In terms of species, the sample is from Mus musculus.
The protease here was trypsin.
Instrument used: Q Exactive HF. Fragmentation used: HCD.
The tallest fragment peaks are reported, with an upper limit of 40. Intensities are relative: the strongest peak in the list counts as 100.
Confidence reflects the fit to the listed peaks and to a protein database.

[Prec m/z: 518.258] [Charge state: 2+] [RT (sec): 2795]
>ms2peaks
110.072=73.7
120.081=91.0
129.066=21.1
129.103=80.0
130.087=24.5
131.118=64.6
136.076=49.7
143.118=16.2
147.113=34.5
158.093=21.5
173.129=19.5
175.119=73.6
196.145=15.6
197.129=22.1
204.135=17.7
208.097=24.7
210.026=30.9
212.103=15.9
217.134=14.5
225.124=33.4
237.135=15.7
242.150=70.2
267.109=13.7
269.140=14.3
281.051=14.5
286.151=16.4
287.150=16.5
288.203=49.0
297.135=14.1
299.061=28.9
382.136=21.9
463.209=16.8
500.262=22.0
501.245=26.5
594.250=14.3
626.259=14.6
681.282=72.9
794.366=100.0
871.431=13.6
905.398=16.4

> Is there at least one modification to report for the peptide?
Yes, record carbamidomethylation on C6.

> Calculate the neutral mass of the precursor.
1034.501 Da, the result of (m/z minus 1.00728) times 2.

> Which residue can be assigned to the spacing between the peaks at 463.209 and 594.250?
The spacing comes out at 131.041. That corresponds to methionine (M), residue mass 131.040.

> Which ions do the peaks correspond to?
| m/z | ion |
|---|---|
| 175.12 | y1 |
| 463.21 | y3 |
| 594.25 | y4 |
| 681.28 | y5 |
| 794.37 | y6 |
| 242.15 | b2 |
| 158.09 | y1-NH3 |
| 286.15 | y2-NH3 |
| 905.40 | y7-NH3 |
| 225.12 | b2-NH3 |

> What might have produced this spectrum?
LQISMC(+57.02)QR, 99%

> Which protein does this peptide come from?
Peptidyl-prolyl cis-trans isomerase FKBP5 (Fkbp5, Q64378), residues 389 to 396.

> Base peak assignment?
m/z 794.366 = y6; the last 6 residues (ISMCQR), charge 1+.